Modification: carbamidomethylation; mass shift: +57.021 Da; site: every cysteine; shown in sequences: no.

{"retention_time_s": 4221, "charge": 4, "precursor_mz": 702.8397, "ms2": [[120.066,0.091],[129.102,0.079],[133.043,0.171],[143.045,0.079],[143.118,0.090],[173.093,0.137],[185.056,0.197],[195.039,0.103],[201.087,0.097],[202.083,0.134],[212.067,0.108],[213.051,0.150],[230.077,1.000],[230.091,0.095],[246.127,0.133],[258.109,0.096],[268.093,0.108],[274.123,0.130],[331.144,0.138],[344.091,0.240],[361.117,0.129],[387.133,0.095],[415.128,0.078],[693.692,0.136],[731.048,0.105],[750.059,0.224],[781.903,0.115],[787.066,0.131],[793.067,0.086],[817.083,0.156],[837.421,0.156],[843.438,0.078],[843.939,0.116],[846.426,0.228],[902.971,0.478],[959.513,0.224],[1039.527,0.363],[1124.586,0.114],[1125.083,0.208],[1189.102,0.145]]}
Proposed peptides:
1) DNMAEGLCIIEEEKDKTKQKAGEAT	probable
Modifications: only the fixed ones | Molecular formula: C115H194N32O45S2 | Calculated mass: 2807.3317 Da | Cleavages seen: 11 of 24 | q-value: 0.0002 | Protein match: Ankyrin-1-like isoform X1 (LOC113497879, A0A7E5VYS0) | Protein positions: 1670-1694 | Taxon: Trichoplusia ni | Measured neutral mass: 2807.330 Da | Order taken from the database: D1-N2, E12-A24
Marked peaks:
- y1, 120.066
- y14^2, 781.903
- y15^2, 846.426
- y16^2, 902.971
- y17^2, 959.513
- y18^2, 1039.527
- y19^3, 731.048
- y20^2, 1124.586
- y20^3, 750.059
- y21^2, 1189.102
- y21^3, 793.067
- b2, 230.077
- b3, 361.117
- y2-H2O, 173.093
- y15-H2O^2, 837.421
- b2-H2O, 212.067
- b2-NH3, 213.051
- b3-NH3, 344.091
- b4-NH3, 415.128
- a2, 202.083
- AE internal, 201.087
- LC-CO internal, 246.127
- AEG internal, 258.109
- LC internal, 274.123
- GLC internal, 331.144
- imm(C(cam)), 133.043
- y20^2+i, 1125.083

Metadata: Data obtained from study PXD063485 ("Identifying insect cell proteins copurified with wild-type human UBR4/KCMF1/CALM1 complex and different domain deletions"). Sample species: Trichoplusia ni. Sample details: strain: High Five cells; material: purified recombinant human UBR4/KCMF1/CALM1 complex with copurified insect proteins; extract: HisTrap affinity and size-exclusion purification. For digestion, Asp-N was used. Instrument = Orbitrap Exploris 480; fragmentation = HCD.